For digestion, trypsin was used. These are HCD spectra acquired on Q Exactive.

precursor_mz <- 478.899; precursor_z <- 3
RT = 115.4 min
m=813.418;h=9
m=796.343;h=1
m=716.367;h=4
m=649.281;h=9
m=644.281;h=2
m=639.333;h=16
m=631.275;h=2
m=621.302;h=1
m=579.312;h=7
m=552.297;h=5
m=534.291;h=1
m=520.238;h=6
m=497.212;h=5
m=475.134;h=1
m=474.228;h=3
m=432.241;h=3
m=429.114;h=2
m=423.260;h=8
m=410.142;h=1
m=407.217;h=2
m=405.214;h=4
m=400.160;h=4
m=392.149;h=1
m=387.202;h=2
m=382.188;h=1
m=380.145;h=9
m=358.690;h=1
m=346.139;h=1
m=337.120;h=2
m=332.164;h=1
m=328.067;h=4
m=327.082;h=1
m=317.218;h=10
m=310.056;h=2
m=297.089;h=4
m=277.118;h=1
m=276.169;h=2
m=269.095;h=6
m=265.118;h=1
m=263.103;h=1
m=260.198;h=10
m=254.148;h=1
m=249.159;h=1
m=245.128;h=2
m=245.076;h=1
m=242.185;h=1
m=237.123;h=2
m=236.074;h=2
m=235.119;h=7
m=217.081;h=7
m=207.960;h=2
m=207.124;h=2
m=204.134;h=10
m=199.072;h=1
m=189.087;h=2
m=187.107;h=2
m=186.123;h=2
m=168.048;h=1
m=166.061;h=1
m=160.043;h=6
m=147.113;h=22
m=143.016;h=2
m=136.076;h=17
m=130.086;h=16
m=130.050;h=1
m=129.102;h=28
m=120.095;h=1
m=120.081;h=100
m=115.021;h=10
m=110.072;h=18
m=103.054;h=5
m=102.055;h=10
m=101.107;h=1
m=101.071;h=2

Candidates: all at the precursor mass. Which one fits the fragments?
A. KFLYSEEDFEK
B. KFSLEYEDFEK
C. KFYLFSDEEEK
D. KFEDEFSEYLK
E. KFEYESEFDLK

D, KFEDEFSEYLK. Count of matched b and y ions: 3 for A, 2 for B, 2 for C, 10 for D and 4 for E.

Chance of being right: 0.99
Fragment ions:
a1 101.107
imm E 102.055
imm F 120.081
y1-H2O 129.102
y1-NH3 130.086
imm Y 136.076
y1 147.113
internal-SE-CO 189.087
internal-SE-H2O 199.072
internal-SE 217.081
y2-H2O 242.185
internal-ED 245.076
y2 260.198
b2 276.169
internal-FE 277.118
internal-SEY 380.145
b3-H2O 387.202
b3 405.214
y3 423.260
b4 520.238
y4-H2O 534.291
y4 552.297
b5-H2O 631.275
y5 639.333
b5 649.281
b6 796.343